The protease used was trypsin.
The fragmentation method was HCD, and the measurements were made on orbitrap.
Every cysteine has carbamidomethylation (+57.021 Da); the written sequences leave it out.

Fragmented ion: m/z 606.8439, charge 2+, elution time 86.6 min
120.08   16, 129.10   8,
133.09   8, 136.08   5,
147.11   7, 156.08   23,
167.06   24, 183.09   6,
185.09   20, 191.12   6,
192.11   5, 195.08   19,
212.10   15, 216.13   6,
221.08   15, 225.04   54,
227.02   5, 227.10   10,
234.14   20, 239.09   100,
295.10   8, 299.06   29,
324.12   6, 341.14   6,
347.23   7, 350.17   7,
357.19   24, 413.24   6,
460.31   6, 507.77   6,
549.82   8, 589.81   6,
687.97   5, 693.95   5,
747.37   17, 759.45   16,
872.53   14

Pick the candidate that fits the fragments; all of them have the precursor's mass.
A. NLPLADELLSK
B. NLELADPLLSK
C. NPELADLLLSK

Option C. Tally of matched b and y ions: 5 for A, 5 for B and 9 for C.

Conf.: 0.99
Identified fragments: y1-H2O at 129.10, y1 at 147.11, b2-NH3 at 195.08, b2 at 212.10, y2-H2O at 216.13, y2 at 234.14, b3-NH3 at 324.12, b3 at 341.14, y3 at 347.23, y4 at 460.31, y10++ at 549.82, y7 at 759.45, y8 at 872.53